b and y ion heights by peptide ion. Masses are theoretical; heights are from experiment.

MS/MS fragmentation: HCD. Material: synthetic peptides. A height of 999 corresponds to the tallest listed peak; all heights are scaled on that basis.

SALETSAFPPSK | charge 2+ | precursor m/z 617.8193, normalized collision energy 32
147.113 ... 40 y1
159.076 ... 170 b2
234.145 ... 30 y2
272.160 ... 130 b3
331.198 ... 130 y3
401.203 ... 40 b4
428.250 ... 999 y4
502.251 ... 20 b5
575.319 ... 110 y5
646.356 ... 80 y6
733.388 ... 170 y7
834.436 ... 320 y8
963.478 ... 220 y9
1076.562 ... 70 y10

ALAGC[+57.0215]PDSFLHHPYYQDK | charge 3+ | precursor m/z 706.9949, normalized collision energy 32
147.113 ... 120 y1
185.128 ... 679 b2
256.166 ... 170 b3
262.140 ... 130 y2
313.187 ... 100 b4
390.198 ... 60 y3
473.218 ... 50 b5
553.262 ... 160 y4
716.325 ... 80 y5
717.844 ... 220 y11 2+
813.378 ... 639 y6
823.884 ... 999 y13 2+
903.899 ... 110 y14 2+
932.410 ... 300 y15 2+
950.437 ... 240 y7
967.928 ... 500 y16 2+
1087.496 ... 200 y8
1200.580 ... 60 y9
1347.648 ... 40 y10
1434.680 ... 60 y11
1646.760 ... 40 y13

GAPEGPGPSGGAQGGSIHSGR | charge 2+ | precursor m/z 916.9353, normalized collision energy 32
175.119 ... 30 y1
226.119 ... 20 b3
232.140 ... 70 y2
319.172 ... 150 y3
412.183 ... 30 b5
456.231 ... 120 y4
509.235 ... 20 b6
566.257 ... 30 b7
569.315 ... 30 y5
634.311 ... 130 y14 2+
656.347 ... 20 y6
662.821 ... 90 y15 2+
711.348 ... 579 y16 2+
713.369 ... 40 y7
739.858 ... 559 y17 2+
750.342 ... 10 b9
770.390 ... 140 y8
804.380 ... 30 y18 2+
807.363 ... 20 b10
852.906 ... 999 y19 2+
888.425 ... 20 y20 2+
898.449 ... 110 y9
935.422 ... 20 b12
969.486 ... 50 y10
1026.508 ... 70 y11
1083.529 ... 130 y12
1170.561 ... 40 y13
1267.614 ... 200 y14
1324.635 ... 90 y15
1421.688 ... 150 y16
1478.709 ... 90 y17
1514.698 ... 10 b18
1607.752 ... 40 y18

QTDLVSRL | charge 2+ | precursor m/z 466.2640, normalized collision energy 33
132.102 ... 170 y1
230.114 ... 60 b2
288.203 ... 50 y2
345.140 ... 20 b3
375.235 ... 739 y3
400.717 ... 430 b7 2+
474.303 ... 999 y4
587.388 ... 410 y5
702.414 ... 669 y6
803.462 ... 190 y7

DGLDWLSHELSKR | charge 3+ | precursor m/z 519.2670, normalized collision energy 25
173.056 ... 60 b2
175.119 ... 20 y1
286.140 ... 100 b3
385.219 ... 30 y6 2+
390.246 ... 20 y3
401.167 ... 70 b4
428.735 ... 150 y7 2+
485.277 ... 210 y8 2+
503.330 ... 10 y4
578.317 ... 360 y9 2+
587.246 ... 20 b5
632.373 ... 20 y5
635.831 ... 999 y10 2+
692.373 ... 160 y11 2+
720.883 ... 40 y12 2+
856.464 ... 20 y7

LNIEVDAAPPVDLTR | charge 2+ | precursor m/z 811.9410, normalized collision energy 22
228.134 ... 90 b2
341.218 ... 50 b3
389.251 ... 10 y3
470.261 ... 100 b4
504.278 ... 20 y4
569.329 ... 90 b5
684.356 ... 50 b6
698.378 ... 30 y13 2+
700.399 ... 20 y6
755.393 ... 80 b7
797.452 ... 999 y7
826.430 ... 310 b8
868.489 ... 180 y8
939.526 ... 80 y9
1054.553 ... 180 y10
1153.621 ... 80 y11
1282.664 ... 50 y12

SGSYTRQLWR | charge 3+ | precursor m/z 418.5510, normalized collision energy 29
145.061 ... 210 b2
175.119 ... 150 y1
232.093 ... 30 b3
361.198 ... 80 y2
379.725 ... 40 y5 2+
430.248 ... 280 y6 2+
474.282 ... 40 y3
511.780 ... 380 y7 2+
555.296 ... 969 y8 2+
583.807 ... 999 y9 2+
602.341 ... 70 y4

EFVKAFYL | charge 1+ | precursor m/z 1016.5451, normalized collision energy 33
277.118 ... 999 b2
295.165 ... 100 y2
376.187 ... 260 b3
504.282 ... 110 b4
575.319 ... 599 b5
641.366 ... 220 y5
722.387 ... 210 b6
740.434 ... 30 y6
885.451 ... 60 b7

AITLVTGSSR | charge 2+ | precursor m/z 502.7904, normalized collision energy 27
175.119 ... 20 y1
185.128 ... 390 b2
262.151 ... 20 y2
286.176 ... 340 b3
303.664 ... 30 y6 2+
349.183 ... 40 y3
360.206 ... 10 y7 2+
399.260 ... 150 b4
406.204 ... 360 y4
410.730 ... 80 y8 2+
498.329 ... 70 b5
507.252 ... 999 y5
599.376 ... 30 b6
606.321 ... 959 y6
719.405 ... 340 y7
820.452 ... 789 y8

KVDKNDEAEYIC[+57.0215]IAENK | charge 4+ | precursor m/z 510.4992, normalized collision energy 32
147.113 ... 90 y1
228.171 ... 30 b2
231.121 ... 40 y4 2+
261.156 ... 500 y2
287.663 ... 30 y5 2+
343.198 ... 70 b3
350.685 ... 20 b6 2+
367.679 ... 110 y6 2+
390.198 ... 170 y3
415.206 ... 20 b7 2+
450.725 ... 70 b8 2+
461.235 ... 999 y4
471.293 ... 30 b4
515.246 ... 380 b9 2+
566.266 ... 20 y14 3+
574.320 ... 549 y5
596.778 ... 669 b10 2+
653.320 ... 120 b11 2+
700.362 ... 40 b6
733.335 ... 20 b12 2+
734.350 ... 480 y6
829.405 ... 50 b7
847.434 ... 20 y7
900.442 ... 50 b8
1029.485 ... 170 b9
1192.548 ... 110 b10
1305.632 ... 20 b11